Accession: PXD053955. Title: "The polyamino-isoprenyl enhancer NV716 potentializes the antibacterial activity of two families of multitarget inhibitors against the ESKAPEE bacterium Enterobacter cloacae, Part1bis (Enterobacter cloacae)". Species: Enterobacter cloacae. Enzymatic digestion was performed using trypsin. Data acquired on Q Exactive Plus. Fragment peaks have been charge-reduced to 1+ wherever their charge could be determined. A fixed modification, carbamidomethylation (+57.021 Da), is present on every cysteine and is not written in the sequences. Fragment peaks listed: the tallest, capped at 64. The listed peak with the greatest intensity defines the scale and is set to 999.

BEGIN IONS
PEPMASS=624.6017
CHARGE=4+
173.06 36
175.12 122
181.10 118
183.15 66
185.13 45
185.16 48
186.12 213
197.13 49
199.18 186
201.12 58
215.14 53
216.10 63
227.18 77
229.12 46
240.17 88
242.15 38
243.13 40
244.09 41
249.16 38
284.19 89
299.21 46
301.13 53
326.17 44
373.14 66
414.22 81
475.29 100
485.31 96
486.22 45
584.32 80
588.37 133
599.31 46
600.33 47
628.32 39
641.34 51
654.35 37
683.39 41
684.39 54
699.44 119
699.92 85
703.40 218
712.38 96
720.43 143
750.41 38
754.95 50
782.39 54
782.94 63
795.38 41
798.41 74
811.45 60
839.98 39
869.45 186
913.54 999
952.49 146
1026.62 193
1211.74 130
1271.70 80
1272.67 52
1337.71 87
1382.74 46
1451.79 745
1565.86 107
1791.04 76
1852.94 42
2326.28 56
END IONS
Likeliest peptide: GIIYHVDATQSVGKLPIDLSQLK
Estimated confidence: 99%
Other contenders: nothing close
Formula: C113H187N29O34; Monoisotopic mass: 2494.3795 Da; Mass error: -0.7 ppm; Bonds covered: 11 of 22; Source protein: Cysteine desulfurase IscS (iscS, A0AA42QW76); Position in protein: 174-196
Labelled peaks:
186.12,internal GK
199.18,internal II-CO
201.12,internal LS
216.10,internal QS
227.18,internal II
229.12,internal ID
242.15,internal QL
284.19,b3
299.21,internal GKL
301.13,internal YH
326.17,internal PID
414.22,internal IYH
475.29,y4
584.32,b5
588.37,y5
654.35,internal PIDLSQ
683.39,b6
703.40,y6
754.95,y14-NH3^2+
798.41,b7
869.45,b8
913.54,y8
952.49,b9-H2O
1026.62,y9
1211.74,y11
1451.79,b14-H2O
1565.86,b15-NH3